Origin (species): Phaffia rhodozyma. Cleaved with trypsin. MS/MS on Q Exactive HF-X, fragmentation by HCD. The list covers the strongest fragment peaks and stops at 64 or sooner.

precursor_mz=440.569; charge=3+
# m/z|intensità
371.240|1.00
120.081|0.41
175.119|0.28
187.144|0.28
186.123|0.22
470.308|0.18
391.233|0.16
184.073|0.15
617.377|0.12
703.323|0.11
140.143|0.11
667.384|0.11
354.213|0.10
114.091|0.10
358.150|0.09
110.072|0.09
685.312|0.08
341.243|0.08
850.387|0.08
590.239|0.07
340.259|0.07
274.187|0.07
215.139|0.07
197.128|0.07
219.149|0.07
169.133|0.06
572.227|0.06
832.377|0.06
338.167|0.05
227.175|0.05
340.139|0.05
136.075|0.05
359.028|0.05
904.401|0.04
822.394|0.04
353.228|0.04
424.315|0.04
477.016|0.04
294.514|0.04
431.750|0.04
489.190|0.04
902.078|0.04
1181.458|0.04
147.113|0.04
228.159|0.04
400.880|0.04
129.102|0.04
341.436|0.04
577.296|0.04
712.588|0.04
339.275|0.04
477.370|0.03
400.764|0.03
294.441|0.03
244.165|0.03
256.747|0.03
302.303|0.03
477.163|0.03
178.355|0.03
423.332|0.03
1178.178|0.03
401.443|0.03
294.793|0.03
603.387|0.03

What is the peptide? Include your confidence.
GYHMTLFVPVR (prob. 99%)

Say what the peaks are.
y(1) (175.119) | y(2) (274.187) | y(3) (371.240) | y(3)^2 (186.123) | y(4) (470.308) | y(5) (617.377) | b(3) (358.150) | b(4) (489.190) | b(5) (590.239) | b(6) (703.323) | b(7) (850.387) | y(3)-H2O (353.228) | y(3)-NH3 (354.213) | b(3)-H2O (340.139) | b(5)-H2O (572.227) | b(6)-H2O (685.312) | b(7)-H2O (832.377) | a(7) (822.394) | internal VP-CO (169.133) | internal TL-CO (187.144) | internal VP (197.128) | internal TL (215.139) | H immonium (110.072) | F immonium (120.081) | Y immonium (136.075)